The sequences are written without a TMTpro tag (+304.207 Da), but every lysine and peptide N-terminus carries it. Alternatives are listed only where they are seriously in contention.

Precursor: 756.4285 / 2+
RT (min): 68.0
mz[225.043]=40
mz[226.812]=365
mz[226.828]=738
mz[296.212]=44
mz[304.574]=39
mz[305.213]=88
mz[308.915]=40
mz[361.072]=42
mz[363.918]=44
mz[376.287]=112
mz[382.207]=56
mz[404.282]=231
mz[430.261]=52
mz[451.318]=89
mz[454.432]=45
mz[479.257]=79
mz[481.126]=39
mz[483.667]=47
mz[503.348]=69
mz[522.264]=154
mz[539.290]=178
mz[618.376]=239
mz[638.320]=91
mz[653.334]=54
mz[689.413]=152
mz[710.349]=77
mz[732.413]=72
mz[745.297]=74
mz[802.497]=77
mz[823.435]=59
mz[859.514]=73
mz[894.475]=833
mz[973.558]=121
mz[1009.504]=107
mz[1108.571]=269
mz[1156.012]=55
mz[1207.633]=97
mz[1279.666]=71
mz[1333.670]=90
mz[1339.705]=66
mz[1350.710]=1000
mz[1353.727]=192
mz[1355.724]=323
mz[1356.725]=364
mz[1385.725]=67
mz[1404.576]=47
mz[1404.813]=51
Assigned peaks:
539.290	y5
653.334	y6
710.349	y7
823.435	y8
894.475	y9
1009.504	y10
1108.571	y11
404.282	b1
503.348	b2
618.376	b3
689.413	b4
802.497	b5
859.514	b6
973.558	b7
522.264	y5-NH3
376.287	a1
382.207	LGNP internal
305.213	tag ion
Matches:
1. VVDALGNPID(-h2o)GR [fair, 80%]
Observed mass: 1510.842 Da

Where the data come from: The proteins were cleaved with trypsin. Measured on Orbitrap Fusion Lumos.